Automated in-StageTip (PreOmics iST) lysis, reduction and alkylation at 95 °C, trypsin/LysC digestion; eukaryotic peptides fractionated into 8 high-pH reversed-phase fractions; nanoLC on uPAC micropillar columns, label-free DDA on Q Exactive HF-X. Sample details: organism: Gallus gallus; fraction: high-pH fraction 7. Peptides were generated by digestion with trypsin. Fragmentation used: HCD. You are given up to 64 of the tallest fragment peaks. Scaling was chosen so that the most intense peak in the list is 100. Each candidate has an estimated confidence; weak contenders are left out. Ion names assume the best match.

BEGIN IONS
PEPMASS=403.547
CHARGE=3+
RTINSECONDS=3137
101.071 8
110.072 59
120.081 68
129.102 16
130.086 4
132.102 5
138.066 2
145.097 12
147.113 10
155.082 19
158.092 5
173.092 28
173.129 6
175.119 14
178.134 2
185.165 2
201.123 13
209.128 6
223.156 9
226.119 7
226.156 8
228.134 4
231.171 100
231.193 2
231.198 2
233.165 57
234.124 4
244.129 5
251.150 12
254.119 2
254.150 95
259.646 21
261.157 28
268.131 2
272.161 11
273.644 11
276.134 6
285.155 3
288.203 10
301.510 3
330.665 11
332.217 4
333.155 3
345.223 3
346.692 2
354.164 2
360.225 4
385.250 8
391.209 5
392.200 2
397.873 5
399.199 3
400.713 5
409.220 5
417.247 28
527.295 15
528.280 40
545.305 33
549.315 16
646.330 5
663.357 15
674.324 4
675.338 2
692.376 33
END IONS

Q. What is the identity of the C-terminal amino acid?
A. Residue: arginine (R).

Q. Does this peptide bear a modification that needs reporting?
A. Modifications to report: none.

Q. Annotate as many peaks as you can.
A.
ion	m/z
imm. H	110.07
imm. F	120.08
y1-17	158.09
y1	175.12
a2	223.16
internal GGI	228.13
b2	251.15
internal LGT-18	254.15
internal LGT	272.16
b5^2	273.64
y2	288.20
b6^2	330.67
y3	345.22
b4-18	391.21
y7-17^2	392.20
precursor-17^3	397.87
y7^2	400.71
b4	409.22
y5	549.32
y6-17	646.33
y6	663.36

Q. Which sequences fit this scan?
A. {"HLGTHNFGGIR": "99%"}